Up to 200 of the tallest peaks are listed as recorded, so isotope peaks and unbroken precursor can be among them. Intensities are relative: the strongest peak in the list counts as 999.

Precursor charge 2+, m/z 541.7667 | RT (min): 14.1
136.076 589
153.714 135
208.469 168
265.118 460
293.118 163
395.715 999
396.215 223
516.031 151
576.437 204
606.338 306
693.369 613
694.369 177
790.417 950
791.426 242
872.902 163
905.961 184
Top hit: YEPSGFVQR [90%]
Elemental formula: C49H71N13O15
Error: -0.4 ppm
Bond coverage: 3 of 8
From protein: Vitamin B12-dependent ribonucleotide reductase (CPZ25_002855, A0A4P9C4M6)
Taxon: Eubacterium maltosivorans
Residues the ladder does not order: Y1-E2, G5-R9
Explained peaks:
606.338: y5
693.369: y6
790.417: y7
395.715: y7 2+
265.118: a2
136.076: imm. Y
396.215: y7 2+ isotope
694.369: y6 isotope
791.426: y7 isotope

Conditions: The material is from Eubacterium maltosivorans. Sample details: material: cells; medium: basal medium with 2.5 g/L peptone and 2.5 g/L yeast extract; time: late exponential phase. Proteins were digested with trypsin. For these measurements the instrument was Orbitrap Exploris 480 and fragmentation was done by HCD.